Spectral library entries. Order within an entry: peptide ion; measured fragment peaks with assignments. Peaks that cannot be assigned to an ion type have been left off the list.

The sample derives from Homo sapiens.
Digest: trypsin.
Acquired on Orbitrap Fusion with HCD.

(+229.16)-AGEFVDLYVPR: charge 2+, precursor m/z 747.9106
120.080|268 [imm F]
136.075|355 [imm Y]
158.092|75 [y1-NH3+]
175.119|316 [y1+]
230.170|999 [whole tag]
255.144|225 [y2-NH3+]
272.171|183 [y2+]
273.212|102 [a1+]
301.209|84 [b1+]
459.279|48 [a3+]
487.266|152 [b3+]
606.341|53 [a4+]
634.344|120 [b4+]
647.385|324 [y5+]
733.408|46 [b5+]
762.422|49 [y6+]
848.435|418 [b6+]
961.516|175 [b7+]
1008.556|47 [y8+]
1096.592|54 [a8+]
1124.580|82 [b8+]
1194.620|46 [y10+]
1320.681|49 [b10+]
Match probability: 99%

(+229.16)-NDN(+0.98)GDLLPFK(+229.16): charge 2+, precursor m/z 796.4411
120.080|247 [imm F]
183.148|98 [int(LP-CO)]
211.144|40 [int(LP)]
230.170|999 [whole tag]
316.218|43 [a1+]
344.212|105 [b1+]
376.275|607 [y1+]
459.240|174 [b2+]
523.343|37 [y2+]
574.263|377 [b3+]
620.395|572 [y3+]
733.477|71 [y4+]
746.313|264 [b5+]
846.567|48 [y5+]
859.396|153 [b6+]
944.490|61 [a7+]
972.483|153 [b7+]
1018.611|128 [y7+]
1133.635|39 [y8+]
Match probability: 99%

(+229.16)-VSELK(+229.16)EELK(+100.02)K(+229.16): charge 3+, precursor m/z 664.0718
230.169|999 [whole tag]
301.243|136 [a1+]
329.238|157 [b1+]
376.275|613 [y1+]
508.330|47 [b5++]
517.317|44 [a3+]
545.312|97 [b3+]
572.852|77 [b6++]
604.388|76 [y2+]
630.397|62 [a4+]
637.372|123 [b7++]
658.398|138 [b4+]
717.478|75 [y3+]
723.452|69 [y7++]
807.967|54 [b9++]
831.494|154 [y9++]
846.508|57 [y4+]
975.557|73 [y5+]
Match probability: 90%

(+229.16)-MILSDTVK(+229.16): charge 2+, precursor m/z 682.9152
230.170|999 [whole tag]
304.115|37 [int(SDT)]
333.216|261 [a1+]
361.210|548 [b1+]
376.275|425 [y1+]
446.298|166 [a2+]
474.292|410 [b2+]
576.391|388 [y3+]
587.381|209 [b3+]
673.907|41 [prec-H2O++]
674.409|114 [b4+]
691.422|123 [y4+]
778.451|251 [y5+]
789.440|376 [b5+]
890.485|148 [b6+]
891.533|195 [y6+]
971.533|38 [b7-H2O+]
989.544|53 [b7+]
1004.619|138 [y7+]
Match probability: 99%